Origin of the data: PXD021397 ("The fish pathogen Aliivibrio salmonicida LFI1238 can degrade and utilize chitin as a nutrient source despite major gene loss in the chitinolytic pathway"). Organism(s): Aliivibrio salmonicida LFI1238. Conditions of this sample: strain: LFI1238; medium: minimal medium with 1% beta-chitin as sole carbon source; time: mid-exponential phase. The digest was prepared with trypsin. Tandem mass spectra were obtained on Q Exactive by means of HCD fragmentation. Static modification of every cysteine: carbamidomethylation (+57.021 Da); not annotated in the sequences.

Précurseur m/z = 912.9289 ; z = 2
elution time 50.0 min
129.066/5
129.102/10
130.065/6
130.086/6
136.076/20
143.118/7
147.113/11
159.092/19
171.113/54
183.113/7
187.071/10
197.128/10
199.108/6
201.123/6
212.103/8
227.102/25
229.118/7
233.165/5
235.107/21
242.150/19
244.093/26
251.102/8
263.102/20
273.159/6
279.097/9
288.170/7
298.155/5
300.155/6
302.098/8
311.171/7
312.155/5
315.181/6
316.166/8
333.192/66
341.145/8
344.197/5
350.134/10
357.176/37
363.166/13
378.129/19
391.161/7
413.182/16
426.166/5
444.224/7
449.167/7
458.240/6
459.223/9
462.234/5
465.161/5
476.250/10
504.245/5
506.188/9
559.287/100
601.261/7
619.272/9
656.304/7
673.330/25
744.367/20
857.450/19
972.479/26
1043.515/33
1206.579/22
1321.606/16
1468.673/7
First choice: LGADFDYADLANPEWK, high, 99%
PTMs: none
Chemical formula: C84H117N19O27
Mass error: +3.6 ppm
Cleavages seen: 14 of 15
Source protein: Iron(III) ABC transporter, periplasmic iron-compound-binding protein (fbpA, B6EL20)
Taxon: Aliivibrio salmonicida
Observed mass: 1823.843 Da
Residues whose order the peaks leave open: L1-G2
Interpreted peaks:
y4: 559.287
y2: 333.192
b2: 171.113
b4: 357.176
y9: 1043.515
y8: 972.479
int(GAD): 244.093
int(PE): 227.102
y5: 673.330
y10: 1206.579
int(YA): 235.107
y6: 744.367
int(DF): 263.102
Y immonium: 136.076
b3: 242.150
y7: 857.450
W immonium: 159.092
int(DFD): 378.129
int(PEW): 413.182
y11: 1321.606
y1: 147.113
int(DYA): 350.134
a5: 476.250
y1-18: 129.102
int(AD): 187.071
int(DY): 279.097
b6: 619.272
y2-17: 316.166
int(NPE): 341.145
int(NP): 212.103
int(DY-28): 251.102
a2: 143.118
y5-17: 656.304
y3-18: 444.224
int(ADFD): 449.167
int(GADF): 391.161
int(DL): 229.118
y12: 1468.673
b6-18: 601.261
int(ADL): 300.155
int(PE-28): 199.108
y1-17: 130.086
y2-18: 315.181
int(DL-28): 201.123
int(DYAD): 465.161
y3: 462.234
int(FDY): 426.166
int(GA): 129.066
b5: 504.245